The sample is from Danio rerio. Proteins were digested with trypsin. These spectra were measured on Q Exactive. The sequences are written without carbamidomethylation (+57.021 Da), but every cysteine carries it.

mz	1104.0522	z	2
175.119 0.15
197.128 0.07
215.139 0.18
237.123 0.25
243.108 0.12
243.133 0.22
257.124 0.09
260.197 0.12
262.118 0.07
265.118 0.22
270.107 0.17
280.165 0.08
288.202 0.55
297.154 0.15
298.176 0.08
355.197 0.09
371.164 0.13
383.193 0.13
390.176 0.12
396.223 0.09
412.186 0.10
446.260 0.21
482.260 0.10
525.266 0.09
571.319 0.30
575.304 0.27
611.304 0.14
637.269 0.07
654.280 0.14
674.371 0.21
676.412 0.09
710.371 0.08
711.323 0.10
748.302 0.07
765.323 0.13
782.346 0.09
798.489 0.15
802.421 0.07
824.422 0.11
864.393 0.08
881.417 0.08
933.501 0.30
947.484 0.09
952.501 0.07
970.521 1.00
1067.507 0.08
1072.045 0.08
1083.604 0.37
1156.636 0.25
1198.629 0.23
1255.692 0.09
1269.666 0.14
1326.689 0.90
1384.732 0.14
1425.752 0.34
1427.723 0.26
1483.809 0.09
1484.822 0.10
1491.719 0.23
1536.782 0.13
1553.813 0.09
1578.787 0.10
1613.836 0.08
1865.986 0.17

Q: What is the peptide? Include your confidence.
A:
  TYFNQQVGADLPAQVEGELK 99%

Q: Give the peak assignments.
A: 237.123 -> a2 | 243.108 -> NQ internal | 257.124 -> QQ internal | 260.197 -> y2 | 262.118 -> FN internal | 265.118 -> b2 | 297.154 -> PAQ internal | 371.164 -> NQQ internal | 390.176 -> FNQ internal | 396.223 -> PAQV internal | 412.186 -> b3 | 446.260 -> y4 | 525.266 -> PAQVE internal | 575.304 -> y5 | 674.371 -> y6 | 765.323 -> b6-NH3 | 782.346 -> b6 | 864.393 -> b7-NH3 | 881.417 -> b7 | 952.501 -> y9-H2O | 970.521 -> y9 | 1083.604 -> y10 | 1198.629 -> y11 | 1269.666 -> y12 | 1326.689 -> y13 | 1425.752 -> y14 | 1536.782 -> y15-NH3 | 1553.813 -> y15
Likely co-fragmented peptide: EIVPGDIVEVSVGDKVPADIR [z=2] - 175.119 -> y1 | 243.133 -> b2 | 288.202 -> y2 | 571.319 -> y5 | 611.304 -> b6 | 1156.636 -> y11 | 1255.692 -> y12 | 1384.732 -> y13 | 1483.809 -> y14 | 1865.986 -> y18